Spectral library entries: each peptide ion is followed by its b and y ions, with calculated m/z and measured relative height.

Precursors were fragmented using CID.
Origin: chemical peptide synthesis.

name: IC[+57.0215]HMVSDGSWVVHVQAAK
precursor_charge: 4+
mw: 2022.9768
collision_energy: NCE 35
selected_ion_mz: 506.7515
peakList:
- mz: 271.614
  I: 10
  annotation: "b4++"
- mz: 274.122
  I: 10
  annotation: "b2"
- mz: 289.187
  I: 10
  annotation: "y3"
- mz: 321.149
  I: 120
  annotation: "b5++"
- mz: 327.190
  I: 60
  annotation: "y6++"
- mz: 346.535
  I: 30
  annotation: "y9+++"
- mz: 364.665
  I: 30
  annotation: "b6++"
- mz: 375.545
  I: 20
  annotation: "y10+++"
- mz: 376.724
  I: 50
  annotation: "y7++"
- mz: 411.181
  I: 70
  annotation: "b3"
- mz: 417.246
  I: 30
  annotation: "y4"
- mz: 422.178
  I: 659
  annotation: "b7++"
- mz: 426.259
  I: 110
  annotation: "y8++"
- mz: 432.895
  I: 10
  annotation: "y12+++"
- mz: 450.689
  I: 20
  annotation: "b8++"
- mz: 461.905
  I: 90
  annotation: "y13+++"
- mz: 494.205
  I: 30
  annotation: "b9++"
- mz: 494.928
  I: 50
  annotation: "y14+++"
- mz: 516.314
  I: 50
  annotation: "y5"
- mz: 519.298
  I: 170
  annotation: "y9++"
- mz: 538.608
  I: 20
  annotation: "y15+++"
- mz: 542.221
  I: 140
  annotation: "b4"
- mz: 562.814
  I: 100
  annotation: "y10++"
- mz: 579.273
  I: 20
  annotation: "b15+++"
- mz: 584.295
  I: 40
  annotation: "y16+++"
- mz: 587.244
  I: 30
  annotation: "b10++"
- mz: 591.325
  I: 220
  annotation: "y11++"
- mz: 602.952
  I: 10
  annotation: "b16+++"
- mz: 626.631
  I: 20
  annotation: "b17+++"
- mz: 636.779
  I: 30
  annotation: "b11++"
- mz: 637.638
  I: 480
  annotation: "y17+++"
- mz: 641.290
  I: 160
  annotation: "b5"
- mz: 648.838
  I: 290
  annotation: "y12++"
- mz: 653.373
  I: 100
  annotation: "y6"
- mz: 692.354
  I: 999
  annotation: "y13++"
- mz: 728.322
  I: 20
  annotation: "b6"
- mz: 741.889
  I: 50
  annotation: "y14++"
- mz: 752.441
  I: 80
  annotation: "y7"
- mz: 807.409
  I: 20
  annotation: "y15++"
- mz: 843.349
  I: 30
  annotation: "b7"
- mz: 851.510
  I: 30
  annotation: "y8"
- mz: 868.406
  I: 20
  annotation: "b15++"
- mz: 903.924
  I: 20
  annotation: "b16++"
- mz: 987.402
  I: 10
  annotation: "b9"

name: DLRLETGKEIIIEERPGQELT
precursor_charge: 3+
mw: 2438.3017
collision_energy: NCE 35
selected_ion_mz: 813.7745
peakList:
- mz: 385.219
  I: 40
  annotation: "b3"
- mz: 457.259
  I: 20
  annotation: "b8++"
- mz: 498.303
  I: 30
  annotation: "b4"
- mz: 521.780
  I: 70
  annotation: "b9++"
- mz: 529.759
  I: 10
  annotation: "y9++"
- mz: 578.322
  I: 170
  annotation: "b10++"
- mz: 627.346
  I: 150
  annotation: "b5"
- mz: 634.864
  I: 220
  annotation: "b11++"
- mz: 642.843
  I: 60
  annotation: "y11++"
- mz: 644.325
  I: 300
  annotation: "y6"
- mz: 691.406
  I: 160
  annotation: "b12++"
- mz: 699.385
  I: 60
  annotation: "y12++"
- mz: 728.394
  I: 80
  annotation: "b6"
- mz: 755.927
  I: 100
  annotation: "b13++"
- mz: 763.907
  I: 20
  annotation: "y13++"
- mz: 785.415
  I: 50
  annotation: "b7"
- mz: 800.426
  I: 90
  annotation: "y7"
- mz: 898.499
  I: 999
  annotation: "b15++"
- mz: 906.989
  I: 20
  annotation: "y16++"
- mz: 913.510
  I: 70
  annotation: "b8"
- mz: 929.469
  I: 140
  annotation: "y8"
- mz: 947.026
  I: 20
  annotation: "b16++"
- mz: 975.536
  I: 20
  annotation: "b17++"
- mz: 1039.566
  I: 130
  annotation: "b18++"
- mz: 1042.553
  I: 40
  annotation: "b9"
- mz: 1058.511
  I: 220
  annotation: "y9"
- mz: 1104.087
  I: 250
  annotation: "b19++"
- mz: 1106.103
  I: 20
  annotation: "y19++"
- mz: 1155.637
  I: 30
  annotation: "b10"
- mz: 1160.629
  I: 50
  annotation: "b20++"
- mz: 1171.595
  I: 260
  annotation: "y10"
- mz: 1268.721
  I: 10
  annotation: "b11"
- mz: 1284.679
  I: 80
  annotation: "y11"
- mz: 1397.763
  I: 20
  annotation: "y12"

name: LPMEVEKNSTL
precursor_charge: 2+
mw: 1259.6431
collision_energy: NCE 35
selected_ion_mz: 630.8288
peakList:
- mz: 211.144
  I: 50
  annotation: "b2"
- mz: 233.150
  I: 60
  annotation: "y2"
- mz: 320.182
  I: 10
  annotation: "y3"
- mz: 342.185
  I: 40
  annotation: "b3"
- mz: 395.719
  I: 20
  annotation: "y7++"
- mz: 414.220
  I: 40
  annotation: "b7++"
- mz: 434.225
  I: 20
  annotation: "y4"
- mz: 460.240
  I: 20
  annotation: "y8++"
- mz: 471.227
  I: 180
  annotation: "b4"
- mz: 514.758
  I: 90
  annotation: "b9++"
- mz: 525.760
  I: 140
  annotation: "y9++"
- mz: 562.320
  I: 150
  annotation: "y5"
- mz: 565.282
  I: 519
  annotation: "b10++"
- mz: 570.296
  I: 180
  annotation: "b5"
- mz: 574.287
  I: 999
  annotation: "y10++"
- mz: 691.362
  I: 240
  annotation: "y6"
- mz: 699.338
  I: 170
  annotation: "b6"
- mz: 790.430
  I: 270
  annotation: "y7"
- mz: 827.433
  I: 90
  annotation: "b7"
- mz: 919.473
  I: 170
  annotation: "y8"
- mz: 941.476
  I: 50
  annotation: "b8"
- mz: 1028.508
  I: 80
  annotation: "b9"
- mz: 1050.514
  I: 190
  annotation: "y9"
- mz: 1129.556
  I: 40
  annotation: "b10"
- mz: 1147.566
  I: 40
  annotation: "y10"

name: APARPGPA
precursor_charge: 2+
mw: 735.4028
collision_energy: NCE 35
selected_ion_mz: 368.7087
peakList:
- mz: 169.097
  I: 70
  annotation: "b2"
- mz: 187.108
  I: 20
  annotation: "y2"
- mz: 240.134
  I: 30
  annotation: "b3"
- mz: 324.185
  I: 60
  annotation: "b7++"
- mz: 333.190
  I: 999
  annotation: "y7++"
- mz: 341.182
  I: 180
  annotation: "y4"
- mz: 396.235
  I: 180
  annotation: "b4"
- mz: 497.283
  I: 30
  annotation: "y5"
- mz: 550.310
  I: 30
  annotation: "b6"
- mz: 568.320
  I: 350
  annotation: "y6"
- mz: 665.373
  I: 50
  annotation: "y7"

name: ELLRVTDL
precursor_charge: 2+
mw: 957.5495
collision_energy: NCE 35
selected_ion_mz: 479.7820
peakList:
- mz: 243.134
  I: 96
  annotation: "b2"
- mz: 247.129
  I: 999
  annotation: "y2"
- mz: 302.177
  I: 14
  annotation: "y5++"
- mz: 348.177
  I: 561
  annotation: "y3"
- mz: 356.218
  I: 68
  annotation: "b3"
- mz: 358.719
  I: 41
  annotation: "y6++"
- mz: 414.235
  I: 602
  annotation: "b7++"
- mz: 415.261
  I: 192
  annotation: "y7++"
- mz: 447.245
  I: 397
  annotation: "y4"
- mz: 512.319
  I: 55
  annotation: "b4"
- mz: 603.346
  I: 315
  annotation: "y5"
- mz: 611.388
  I: 68
  annotation: "b5"
- mz: 712.435
  I: 260
  annotation: "b6"
- mz: 716.430
  I: 246
  annotation: "y6"
- mz: 827.462
  I: 233
  annotation: "b7"

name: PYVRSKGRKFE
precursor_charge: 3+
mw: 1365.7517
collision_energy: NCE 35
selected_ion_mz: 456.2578
peakList:
- mz: 148.060
  I: 10
  annotation: "y1"
- mz: 258.650
  I: 10
  annotation: "b4++"
- mz: 261.123
  I: 50
  annotation: "b2"
- mz: 295.129
  I: 20
  annotation: "y2"
- mz: 318.677
  I: 30
  annotation: "y5++"
- mz: 360.192
  I: 10
  annotation: "b3"
- mz: 366.214
  I: 50
  annotation: "b6++"
- mz: 382.724
  I: 20
  annotation: "y6++"
- mz: 394.724
  I: 20
  annotation: "b7++"
- mz: 423.224
  I: 40
  annotation: "y3"
- mz: 426.240
  I: 20
  annotation: "y7++"
- mz: 472.775
  I: 40
  annotation: "b8++"
- mz: 504.291
  I: 50
  annotation: "y8++"
- mz: 536.822
  I: 130
  annotation: "b9++"
- mz: 553.825
  I: 629
  annotation: "y9++"
- mz: 579.325
  I: 20
  annotation: "y4"
- mz: 603.325
  I: 10
  annotation: "b5"
- mz: 610.357
  I: 100
  annotation: "b10++"
- mz: 635.357
  I: 859
  annotation: "y10++"
- mz: 636.346
  I: 999
  annotation: "y5"
- mz: 731.420
  I: 20
  annotation: "b6"
- mz: 764.441
  I: 10
  annotation: "y6"
- mz: 851.473
  I: 10
  annotation: "y7"

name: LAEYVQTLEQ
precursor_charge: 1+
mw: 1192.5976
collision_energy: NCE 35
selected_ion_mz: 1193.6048
peakList:
- mz: 477.234
  I: 20
  annotation: "b4"
- mz: 490.251
  I: 20
  annotation: "y4"
- mz: 576.303
  I: 100
  annotation: "b5"
- mz: 618.309
  I: 170
  annotation: "y5"
- mz: 704.361
  I: 190
  annotation: "b6"
- mz: 717.378
  I: 70
  annotation: "y6"
- mz: 805.409
  I: 280
  annotation: "b7"
- mz: 880.441
  I: 50
  annotation: "y7"
- mz: 918.493
  I: 989
  annotation: "b8"
- mz: 1009.484
  I: 50
  annotation: "y8"
- mz: 1047.536
  I: 999
  annotation: "b9"